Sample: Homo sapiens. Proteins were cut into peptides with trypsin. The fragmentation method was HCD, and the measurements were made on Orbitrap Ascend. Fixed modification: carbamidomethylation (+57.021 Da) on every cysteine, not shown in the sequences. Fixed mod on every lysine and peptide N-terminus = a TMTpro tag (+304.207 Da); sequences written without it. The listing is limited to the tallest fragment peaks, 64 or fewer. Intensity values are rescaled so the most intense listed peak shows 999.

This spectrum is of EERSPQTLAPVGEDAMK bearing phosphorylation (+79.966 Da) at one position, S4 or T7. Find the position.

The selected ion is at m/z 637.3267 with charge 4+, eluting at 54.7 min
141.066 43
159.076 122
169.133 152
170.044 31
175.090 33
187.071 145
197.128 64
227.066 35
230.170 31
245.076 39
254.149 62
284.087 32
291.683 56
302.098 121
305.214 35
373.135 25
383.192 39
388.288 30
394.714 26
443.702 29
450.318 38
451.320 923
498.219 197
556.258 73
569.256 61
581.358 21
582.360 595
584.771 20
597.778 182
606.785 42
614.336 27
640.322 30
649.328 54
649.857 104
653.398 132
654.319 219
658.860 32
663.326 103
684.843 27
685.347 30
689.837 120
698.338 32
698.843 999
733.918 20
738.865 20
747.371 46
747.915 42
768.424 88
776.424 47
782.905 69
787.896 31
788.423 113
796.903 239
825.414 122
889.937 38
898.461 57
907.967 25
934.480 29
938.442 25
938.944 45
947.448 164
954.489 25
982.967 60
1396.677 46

A modification at S4 accounts for b4++ at 443.702 and b6++ at 556.258, whereas one at T7 does not. The modification resides on S4; written in full, EERS[Phospho]PQTLAPVGEDAMK.

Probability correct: 0.99
Annotation: b9++ = 698.843, y1 = 451.320, y2 = 582.360, b11++ = 796.903, b8-H2O++ = 654.319, internal PVGED = 498.219, b7-H2O++ = 597.778, b14++ = 947.448, internal PV-CO = 169.133, internal GE = 187.071, y3 = 653.398, internal GE-CO = 159.076, b12++ = 825.414, internal GED = 302.098, b9-H2O++ = 689.837, b4-H3PO4 = 788.423, b9-H3PO4++ = 649.857, b8++ = 663.326, y4 = 768.424, b6++ = 556.258, internal PV = 197.128, internal PVG = 254.149, internal PVGEDA = 569.256, b15++ = 982.967, b14-H3PO4++ = 898.461, y2++ = 291.683, b12-H3PO4++ = 776.424, b9 = 1396.677, b10++ = 747.371, b14-NH3++ = 938.944, b11-H3PO4++ = 747.915, b7++ = 606.785, internal PVGE = 383.192, internal ED = 245.076, b13++ = 889.937, intact tag = 305.214, internal ED-H2O = 227.066, internal GED-H2O = 284.087, y10-H2O++ = 658.860, b11-H2O++ = 787.896, b4++ = 443.702, b8-H3PO4++ = 614.336, b4-H3PO4++ = 394.714, b14-H2O++ = 938.442, y6 = 954.489, internal GEDA = 373.135